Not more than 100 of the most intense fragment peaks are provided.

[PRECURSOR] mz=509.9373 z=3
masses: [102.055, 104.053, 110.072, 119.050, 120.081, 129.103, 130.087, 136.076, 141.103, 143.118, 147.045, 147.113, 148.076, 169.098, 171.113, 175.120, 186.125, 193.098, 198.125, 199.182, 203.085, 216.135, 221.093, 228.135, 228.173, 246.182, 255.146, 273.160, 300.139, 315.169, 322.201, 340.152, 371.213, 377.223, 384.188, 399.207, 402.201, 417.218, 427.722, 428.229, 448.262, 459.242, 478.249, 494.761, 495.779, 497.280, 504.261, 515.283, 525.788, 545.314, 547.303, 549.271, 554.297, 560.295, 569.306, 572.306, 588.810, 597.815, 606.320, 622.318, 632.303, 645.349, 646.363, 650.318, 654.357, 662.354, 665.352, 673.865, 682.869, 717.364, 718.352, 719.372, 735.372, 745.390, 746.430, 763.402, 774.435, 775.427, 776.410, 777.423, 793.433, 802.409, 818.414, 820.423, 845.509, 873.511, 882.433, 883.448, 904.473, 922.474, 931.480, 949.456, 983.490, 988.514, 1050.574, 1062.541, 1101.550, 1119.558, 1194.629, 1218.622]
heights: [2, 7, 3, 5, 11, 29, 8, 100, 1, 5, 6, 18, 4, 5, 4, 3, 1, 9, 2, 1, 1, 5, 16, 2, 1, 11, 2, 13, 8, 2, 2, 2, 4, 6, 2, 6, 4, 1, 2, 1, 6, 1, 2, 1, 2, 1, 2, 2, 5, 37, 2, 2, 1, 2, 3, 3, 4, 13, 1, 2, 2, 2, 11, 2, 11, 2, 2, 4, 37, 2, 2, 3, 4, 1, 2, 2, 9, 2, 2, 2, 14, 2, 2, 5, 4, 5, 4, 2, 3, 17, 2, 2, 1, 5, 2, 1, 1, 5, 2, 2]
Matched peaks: 147.113 = y1 +K | 246.182 = y2 +V | 377.223 = y3 +M | 448.262 = y4 +A | 545.314 = y5 +P | 273.160 = y5^2 | 646.363 = y6 +T | 793.433 = y7 +F | 922.474 = y8 +E | 1050.574 = y9 +K | 525.788 = y9^2 | 569.306 = y10^2 +S | 1194.629 = y11 +G | 597.815 = y11^2 | 654.357 = y12^2 +L | 682.869 = y13^2 +G | 221.093 = b2 +YG | 735.372 = b7 | 882.433 = b8 +F | 983.490 = b9 +T | 129.103 = y1-H2O | 130.087 = y1-NH3 | 228.173 = y2-H2O | 315.169 = y6-NH3^2 | 775.427 = y7-H2O | 776.410 = y7-NH3 | 560.295 = y10-H2O^2 | 588.810 = y11-H2O^2 | 645.349 = y12-H2O^2 | 673.865 = y13-H2O^2 | 203.085 = b2-H2O | 717.364 = b7-H2O | 193.098 = a2 | 504.261 = p-NH3^3 | 141.103 = internal PA-CO | 143.118 = internal GL-CO | 169.098 = internal PA | 171.113 = internal GL | 198.125 = internal SK-H2O | 216.135 = internal SK | 228.135 = internal GLG | 300.139 = internal PAM | 399.207 = internal PAMV | 402.201 = internal GSKE | 417.218 = internal FTPA | 102.055 = imm(E) | 104.053 = imm(M) | 120.081 = imm(F) | 136.076 = imm(Y)
Putative peptide: YGLGSKEFTPAMVK
Conf.: 0.99
Not ruled out: nothing close
Backbone bonds with an ion: 13 of 13
Species: Nitratidesulfovibrio vulgaris
Observed mass: 1526.790 Da

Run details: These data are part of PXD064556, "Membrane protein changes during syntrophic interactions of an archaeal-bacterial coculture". The study's record names Nitratidesulfovibrio vulgaris str. Hildenborough and Methanococcus maripaludis S2. Sample conditions: material: whole cells; medium: CCMA medium, anaerobic, 37 °C; time: stationary phase. Proteolytic enzyme: trypsin. Instrument: Orbitrap Exploris 480, HCD.